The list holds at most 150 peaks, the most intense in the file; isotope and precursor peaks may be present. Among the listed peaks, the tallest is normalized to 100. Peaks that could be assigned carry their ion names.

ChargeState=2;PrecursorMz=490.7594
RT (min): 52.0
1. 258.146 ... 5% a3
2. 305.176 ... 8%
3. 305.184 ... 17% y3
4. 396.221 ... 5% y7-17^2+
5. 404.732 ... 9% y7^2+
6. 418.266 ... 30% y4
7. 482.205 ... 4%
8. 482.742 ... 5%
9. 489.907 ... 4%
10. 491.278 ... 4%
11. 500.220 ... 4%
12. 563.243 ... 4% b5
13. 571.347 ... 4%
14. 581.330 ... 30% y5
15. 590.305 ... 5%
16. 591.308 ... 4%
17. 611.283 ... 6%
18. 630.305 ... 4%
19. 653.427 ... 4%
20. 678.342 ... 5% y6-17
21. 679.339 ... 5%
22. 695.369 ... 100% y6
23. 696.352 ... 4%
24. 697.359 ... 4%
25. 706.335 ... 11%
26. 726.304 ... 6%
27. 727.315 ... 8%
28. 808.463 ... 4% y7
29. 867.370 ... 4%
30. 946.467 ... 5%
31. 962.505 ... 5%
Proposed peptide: DGLNYLTGK [secure]
Molecular formula: C43H69N11O15
Theoretical neutral mass: 979.4975 Da
Precursor error: +6.9 ppm
Matched intensity: 66%
Cleavages seen: 5 of 8
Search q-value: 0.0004
Order taken from the database: D1-G2, T7-K9

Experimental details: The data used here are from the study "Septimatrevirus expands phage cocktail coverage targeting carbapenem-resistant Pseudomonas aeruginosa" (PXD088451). Digestion enzyme: trypsin. Mass spectrometer used: timsTOF HT.